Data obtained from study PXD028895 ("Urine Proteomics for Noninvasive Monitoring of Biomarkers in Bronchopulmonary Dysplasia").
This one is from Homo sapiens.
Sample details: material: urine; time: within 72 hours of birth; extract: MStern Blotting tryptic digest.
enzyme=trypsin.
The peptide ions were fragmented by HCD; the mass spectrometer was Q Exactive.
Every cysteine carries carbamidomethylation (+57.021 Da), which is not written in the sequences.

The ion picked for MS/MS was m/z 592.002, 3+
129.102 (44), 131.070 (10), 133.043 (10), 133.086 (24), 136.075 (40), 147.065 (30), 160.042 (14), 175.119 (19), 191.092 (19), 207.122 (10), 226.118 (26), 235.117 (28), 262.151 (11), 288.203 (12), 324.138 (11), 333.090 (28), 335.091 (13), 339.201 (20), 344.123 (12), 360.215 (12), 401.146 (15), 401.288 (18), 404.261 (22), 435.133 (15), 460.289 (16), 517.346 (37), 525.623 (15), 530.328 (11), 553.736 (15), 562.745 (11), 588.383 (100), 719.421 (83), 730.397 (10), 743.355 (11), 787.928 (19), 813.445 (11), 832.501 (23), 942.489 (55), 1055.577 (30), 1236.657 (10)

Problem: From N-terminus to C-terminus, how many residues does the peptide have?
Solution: 16 residues.

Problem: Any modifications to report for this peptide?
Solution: None.

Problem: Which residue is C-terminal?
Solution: Residue: lysine (K).

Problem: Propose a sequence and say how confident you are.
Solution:
* KAPQLTSSELMAITRK (prob. 0.99)

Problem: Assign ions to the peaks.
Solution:
* 588.383 = y5
* 719.421 = y6
* 942.489 = b9
* 129.102 = y1-H2O
* 517.346 = y4
* 1055.577 = b10
* 226.118 = internal PQ
* 832.501 = y7
* 404.261 = y3
* 339.201 = internal PQL
* 787.928 = y14 2+
* 525.623 = y14 3+
* 360.215 = y6 2+
* 813.445 = b8
* 730.397 = y13-H2O 2+
* 1236.657 = y11